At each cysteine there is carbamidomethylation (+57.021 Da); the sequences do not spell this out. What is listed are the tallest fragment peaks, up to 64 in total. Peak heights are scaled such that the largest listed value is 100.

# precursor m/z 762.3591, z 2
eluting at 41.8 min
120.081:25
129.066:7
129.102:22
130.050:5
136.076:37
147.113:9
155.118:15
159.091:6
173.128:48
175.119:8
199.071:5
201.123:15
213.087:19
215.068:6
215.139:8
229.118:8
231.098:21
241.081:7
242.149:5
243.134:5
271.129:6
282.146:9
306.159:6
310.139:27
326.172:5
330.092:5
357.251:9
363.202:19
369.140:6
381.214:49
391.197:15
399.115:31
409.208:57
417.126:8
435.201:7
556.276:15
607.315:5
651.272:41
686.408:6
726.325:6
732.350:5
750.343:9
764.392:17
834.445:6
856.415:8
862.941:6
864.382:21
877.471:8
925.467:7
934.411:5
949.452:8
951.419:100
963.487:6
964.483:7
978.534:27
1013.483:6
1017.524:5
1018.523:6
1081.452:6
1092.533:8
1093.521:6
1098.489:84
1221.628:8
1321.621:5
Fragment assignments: imm. F at 120.081, TV-CO internal at 173.128, y1 at 175.119, TV internal at 201.123, y2 at 306.159, b3-NH3 at 310.139, b4-NH3 at 409.208, y3 at 435.201, b5-NH3 at 556.276, y5 at 651.272, y6 at 750.343, b8-NH3 at 856.415, y7 at 864.382, y8 at 951.419, y9-NH3 at 1081.452, y9 at 1098.489
Best candidate: QPTVFSNVTDEMR
Est. probability: 0.99
Monoisotopic mass: 1522.7086 Da
Error: -3.2 ppm
Share of listed intensity explained: 48%
Protein match: Aldehyde dehydrogenase 1A1 (ALDH1A1, P00352)
Protein's organism: Homo sapiens
Precursor neutral mass: 1522.704 Da
Residues the ladder does not order: Q1-V4, T9-D10

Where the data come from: The sample comes from Homo sapiens. Experimental condition: run type: fraction series; strain: Hep3B; material: cells; health: hepatocellular carcinoma; method: Q Exactive, data-dependent LC-MS/MS; fraction: fraction 2. How were the ions fragmented? By HCD.